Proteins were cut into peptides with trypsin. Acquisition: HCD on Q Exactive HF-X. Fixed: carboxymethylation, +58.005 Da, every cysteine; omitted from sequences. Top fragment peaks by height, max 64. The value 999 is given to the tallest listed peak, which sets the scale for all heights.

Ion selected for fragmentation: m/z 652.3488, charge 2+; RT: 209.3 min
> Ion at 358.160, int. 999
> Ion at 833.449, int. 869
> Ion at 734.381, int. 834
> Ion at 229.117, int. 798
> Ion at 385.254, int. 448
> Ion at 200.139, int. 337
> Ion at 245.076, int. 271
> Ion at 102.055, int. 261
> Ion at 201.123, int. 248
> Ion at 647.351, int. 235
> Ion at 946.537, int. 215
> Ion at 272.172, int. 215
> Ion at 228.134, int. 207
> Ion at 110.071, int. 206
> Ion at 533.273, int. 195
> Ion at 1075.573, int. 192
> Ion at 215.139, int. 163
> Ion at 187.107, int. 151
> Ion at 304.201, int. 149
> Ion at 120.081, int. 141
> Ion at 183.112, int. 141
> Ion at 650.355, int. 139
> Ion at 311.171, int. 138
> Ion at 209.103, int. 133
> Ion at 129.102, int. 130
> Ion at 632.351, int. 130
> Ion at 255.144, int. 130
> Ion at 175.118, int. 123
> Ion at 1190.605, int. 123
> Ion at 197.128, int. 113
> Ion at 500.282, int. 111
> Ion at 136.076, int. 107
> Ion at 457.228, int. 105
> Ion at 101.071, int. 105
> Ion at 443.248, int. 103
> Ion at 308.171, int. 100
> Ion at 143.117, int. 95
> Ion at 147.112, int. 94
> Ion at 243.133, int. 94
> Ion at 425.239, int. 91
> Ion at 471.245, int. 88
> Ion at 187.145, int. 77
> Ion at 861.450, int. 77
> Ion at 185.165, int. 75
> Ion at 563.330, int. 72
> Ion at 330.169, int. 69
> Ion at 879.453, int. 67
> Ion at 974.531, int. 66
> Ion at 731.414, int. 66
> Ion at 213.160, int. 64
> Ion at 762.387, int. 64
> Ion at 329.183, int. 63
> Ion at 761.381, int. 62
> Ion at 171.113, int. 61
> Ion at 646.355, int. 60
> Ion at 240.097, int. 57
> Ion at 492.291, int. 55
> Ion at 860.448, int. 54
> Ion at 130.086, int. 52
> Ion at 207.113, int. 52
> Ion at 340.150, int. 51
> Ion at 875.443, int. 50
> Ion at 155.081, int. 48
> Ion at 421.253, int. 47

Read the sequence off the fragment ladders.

With a charge of 2+, the precursor at m/z 652.3488 amounts to 1302.683 Da as a neutral molecule.

y series, C-terminal residue first, counted from water plus a proton (19.018):
y1 175.118: +156.100 = R
y2 272.172: +97.054 = P
y3 385.254: +113.082 = L/I
y4 500.282: +115.028 = D
y5 647.351: +147.069 = F
y6 734.381: +87.030 = S
y7 833.449: +99.068 = V
y8 946.537: +113.088 = L/I
y9 1075.573: +129.036 = E
y10 1190.605: +115.032 = D
MH+ exceeds the last y ion by 113.09, corresponding to L/I

b ions, from the N-terminus, starting at a proton (1.007):
b2 229.117: +228.110 = perhaps D + L/I, or E + V, or M + P (order unknown)
b3 358.160: +129.043 = E
b4 471.245: +113.085 = L/I

The spectrum is assigned to IDEIVSFDLPR, calculated mass 1302.682 Da. The mass differences alone cannot distinguish L from I.

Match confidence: very high
Peaks accounted for:
m/z 102.06: Imm-E
m/z 120.08: Imm-F
m/z 175.12: y1
m/z 185.17: IV-CO internal
m/z 187.11: VS internal
m/z 201.12: a2
m/z 213.16: IV internal
m/z 215.14: EI-CO internal
m/z 229.12: b2
m/z 243.13: EI internal
m/z 245.08: DE internal
m/z 255.14: y2-NH3
m/z 272.17: y2
m/z 330.17: a3
m/z 340.15: b3-H2O
m/z 358.16: b3
m/z 385.25: y3
m/z 443.25: a4
m/z 457.23: DEIV internal
m/z 471.25: b4
m/z 500.28: y4
m/z 647.35: y5
m/z 734.38: y6
m/z 833.45: y7
m/z 946.54: y8
m/z 1075.57: y9
m/z 1190.61: y10
Probably co-isolated: AHVLAASVEQATENFLEK, charge 3, m/z 653.01; its peaks: y1 147.11, b2 209.10, b3 308.17, b4 421.25, b5 492.29, b6 563.33